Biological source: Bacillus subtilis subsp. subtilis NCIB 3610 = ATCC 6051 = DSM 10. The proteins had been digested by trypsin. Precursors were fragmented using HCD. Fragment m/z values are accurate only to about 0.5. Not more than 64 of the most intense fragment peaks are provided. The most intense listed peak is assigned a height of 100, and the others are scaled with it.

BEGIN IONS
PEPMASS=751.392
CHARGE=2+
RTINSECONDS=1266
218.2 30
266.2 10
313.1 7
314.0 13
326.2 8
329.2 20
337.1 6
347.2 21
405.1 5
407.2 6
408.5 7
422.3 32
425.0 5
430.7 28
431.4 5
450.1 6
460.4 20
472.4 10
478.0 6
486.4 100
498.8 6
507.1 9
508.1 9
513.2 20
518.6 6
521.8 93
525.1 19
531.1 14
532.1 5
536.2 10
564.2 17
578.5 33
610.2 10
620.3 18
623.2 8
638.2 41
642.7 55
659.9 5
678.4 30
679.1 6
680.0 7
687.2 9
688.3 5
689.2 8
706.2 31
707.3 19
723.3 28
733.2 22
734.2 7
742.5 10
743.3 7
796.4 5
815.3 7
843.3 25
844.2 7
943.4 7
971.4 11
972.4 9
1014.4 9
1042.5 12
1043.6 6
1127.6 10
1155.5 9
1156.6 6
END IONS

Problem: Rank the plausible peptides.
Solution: RYSEGLHQAIEAK - very strong, 99%

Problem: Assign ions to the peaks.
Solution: y_2 (218.2) | y_3-H2O (329.2) | y_3 (347.2) | b_3 (407.2) | b_7++ (422.3) | y_4 (460.4) | b_8++ (486.4) | b_9++ (521.8) | y_5 (531.1) | y_5 M+1 (532.1) | b_4 (536.2) | b_10++ (578.5) | b_11++ (642.7) | b_12++ or a_6 (678.4) | b_6-NH3 (689.2) | b_6 (706.2) | parent-H2O++ (742.5) | y_7 (796.4) | a_7 (815.3) | b_7 (843.3) | b_7 M+1 (844.2) | a_8 (943.4) | b_8 (971.4) | a_9 (1014.4) | b_9 (1042.5) | b_9 M+1 (1043.6) | a_10 (1127.6) | b_10 (1155.5) | b_10 M+1 (1156.6)

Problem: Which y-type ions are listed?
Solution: y2, y3, y4, y5 and y7.

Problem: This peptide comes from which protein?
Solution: Protein translocase subunit SecA (secA, P28366), residues 328 to 340.

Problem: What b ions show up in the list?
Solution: b3, b4, b6, b7, b8, b9, b10 and b11.